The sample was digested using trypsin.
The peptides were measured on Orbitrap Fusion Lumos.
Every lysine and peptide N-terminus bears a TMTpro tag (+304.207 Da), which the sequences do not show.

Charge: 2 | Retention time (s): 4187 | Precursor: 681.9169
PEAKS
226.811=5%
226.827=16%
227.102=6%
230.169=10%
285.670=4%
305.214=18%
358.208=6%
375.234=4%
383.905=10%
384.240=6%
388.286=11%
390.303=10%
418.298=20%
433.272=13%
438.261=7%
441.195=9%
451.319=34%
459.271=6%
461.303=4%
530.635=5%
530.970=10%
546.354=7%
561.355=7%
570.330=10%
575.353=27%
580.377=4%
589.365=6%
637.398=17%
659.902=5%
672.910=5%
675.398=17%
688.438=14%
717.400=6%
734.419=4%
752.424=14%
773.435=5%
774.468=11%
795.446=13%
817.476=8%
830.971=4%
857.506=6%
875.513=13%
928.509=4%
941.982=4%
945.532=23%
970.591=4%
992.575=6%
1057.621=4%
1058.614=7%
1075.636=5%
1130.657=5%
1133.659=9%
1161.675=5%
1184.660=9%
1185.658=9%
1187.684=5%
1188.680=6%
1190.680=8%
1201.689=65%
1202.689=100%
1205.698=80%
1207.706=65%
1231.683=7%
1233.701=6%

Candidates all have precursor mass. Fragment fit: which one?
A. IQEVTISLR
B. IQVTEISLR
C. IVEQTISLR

Option A. Ion types: b and y; matched: 11 for A, 7 for B and 7 for C.

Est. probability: 0.99
Peak identities: tag ion (305.214) | y3-NH3 (358.208) | y3 (375.234) | a1 (390.303) | b1 (418.298) | b2 (546.354) | y5 (589.365) | parent-H2O^2 (672.910) | b3 (675.398) | y6 (688.438) | b4 (774.468) | y7 (817.476) | b5-H2O (857.506) | b5 (875.513) | y8-NH3 (928.509) | y8 (945.532) | b6-H2O (970.591) | b7-H2O (1057.621) | b7 (1075.636)